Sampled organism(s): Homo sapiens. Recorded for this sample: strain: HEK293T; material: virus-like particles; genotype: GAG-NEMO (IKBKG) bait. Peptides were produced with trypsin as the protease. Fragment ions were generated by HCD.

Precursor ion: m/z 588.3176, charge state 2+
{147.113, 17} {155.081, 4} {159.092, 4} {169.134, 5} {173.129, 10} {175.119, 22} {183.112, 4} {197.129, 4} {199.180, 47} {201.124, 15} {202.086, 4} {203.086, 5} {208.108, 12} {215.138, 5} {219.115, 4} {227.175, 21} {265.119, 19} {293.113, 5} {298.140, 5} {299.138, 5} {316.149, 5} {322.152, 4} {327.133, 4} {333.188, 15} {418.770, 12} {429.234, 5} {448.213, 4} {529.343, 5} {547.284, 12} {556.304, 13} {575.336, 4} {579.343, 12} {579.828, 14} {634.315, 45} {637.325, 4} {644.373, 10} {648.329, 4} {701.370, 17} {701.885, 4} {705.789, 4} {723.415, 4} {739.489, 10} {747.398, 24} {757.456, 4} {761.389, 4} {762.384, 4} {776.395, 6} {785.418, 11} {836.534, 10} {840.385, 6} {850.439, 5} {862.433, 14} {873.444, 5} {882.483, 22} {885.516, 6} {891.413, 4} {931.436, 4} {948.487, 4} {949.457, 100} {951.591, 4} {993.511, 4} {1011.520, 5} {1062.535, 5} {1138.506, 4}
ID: LLSDLSVDSAR
P(correct): 99%
Protein match: Coiled-coil domain-containing protein 14 (CCDC14, Q49A88)
Location: 650-660
Organism: Homo sapiens
Order not fixed by the main ion series: S9-A10
Identified fragments:
949.46  y(9)
199.18  a(2)
634.32  y(6)
747.40  y(7)
175.12  y(1)
227.18  b(2)
333.19  y(3)
201.12  internal LS
862.43  y(8)
547.28  y(5)
173.13  internal LS-CO
316.15  internal LSD
429.23  b(4)
1062.54  y(10)
298.14  internal LSD-H2O
183.11  internal LS-H2O
448.21  y(4)